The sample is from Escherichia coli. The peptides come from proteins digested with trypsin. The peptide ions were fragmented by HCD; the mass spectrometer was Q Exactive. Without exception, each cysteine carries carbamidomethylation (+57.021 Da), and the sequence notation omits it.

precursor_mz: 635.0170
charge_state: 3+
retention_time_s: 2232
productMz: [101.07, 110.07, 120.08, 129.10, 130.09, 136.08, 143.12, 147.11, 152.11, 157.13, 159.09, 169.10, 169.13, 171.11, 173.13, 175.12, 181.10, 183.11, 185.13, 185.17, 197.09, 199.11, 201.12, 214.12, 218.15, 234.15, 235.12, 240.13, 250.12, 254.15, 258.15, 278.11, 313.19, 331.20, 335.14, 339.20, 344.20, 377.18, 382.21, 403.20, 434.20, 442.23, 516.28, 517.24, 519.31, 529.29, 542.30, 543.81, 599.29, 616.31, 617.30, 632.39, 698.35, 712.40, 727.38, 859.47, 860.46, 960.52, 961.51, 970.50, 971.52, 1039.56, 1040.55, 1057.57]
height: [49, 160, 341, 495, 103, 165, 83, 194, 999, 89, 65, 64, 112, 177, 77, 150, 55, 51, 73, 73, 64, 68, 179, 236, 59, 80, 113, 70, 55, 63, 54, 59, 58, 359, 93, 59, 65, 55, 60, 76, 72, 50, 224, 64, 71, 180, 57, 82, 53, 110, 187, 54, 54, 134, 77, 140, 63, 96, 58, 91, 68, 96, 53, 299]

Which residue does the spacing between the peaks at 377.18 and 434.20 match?
The gap equals 57.02 and corresponds to glycine (G), which has a residue mass of 57.02.

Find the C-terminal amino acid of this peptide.
K, lysine.

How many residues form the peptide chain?
Length: 17 residues.

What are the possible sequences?
VNYGVTVLPTFK(cr)GQPSK, probability 90%

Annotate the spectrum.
{"147.11": "y1", "234.15": "y2", "331.20": "y3", "516.28": "y5", "712.40": "y6", "859.47": "y7", "960.52": "y8", "1057.57": "y9", "529.29": "y9 2+", "214.12": "b2", "377.18": "b3", "434.20": "b4", "129.10": "y1-H2O", "130.09": "y1-NH3", "313.19": "y3-H2O", "442.23": "y4-NH3", "1039.56": "y9-H2O", "1040.55": "y9-NH3", "197.09": "b2-NH3", "616.31": "b6-H2O", "617.30": "b6-NH3", "171.11": "internal PT-CO", "173.13": "internal VT-CO", "181.10": "internal PT-H2O", "183.11": "internal VT-H2O", "199.11": "internal PT", "201.12": "internal VT", "240.13": "internal GVT-H2O", "250.12": "internal NY-CO", "254.15": "internal K(cr)G", "258.15": "internal GVT", "278.11": "internal NY", "335.14": "internal NYG", "344.20": "internal FK(cr)", "382.21": "internal K(cr)GQ", "542.30": "internal PTFK(cr)", "727.38": "internal PTFK(cr)GQ", "101.07": "immonium Q", "120.08": "immonium F", "136.08": "immonium Y"}

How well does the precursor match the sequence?
The m/z calculates to 635.0156, so the error is +2.1 ppm.

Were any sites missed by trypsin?
No.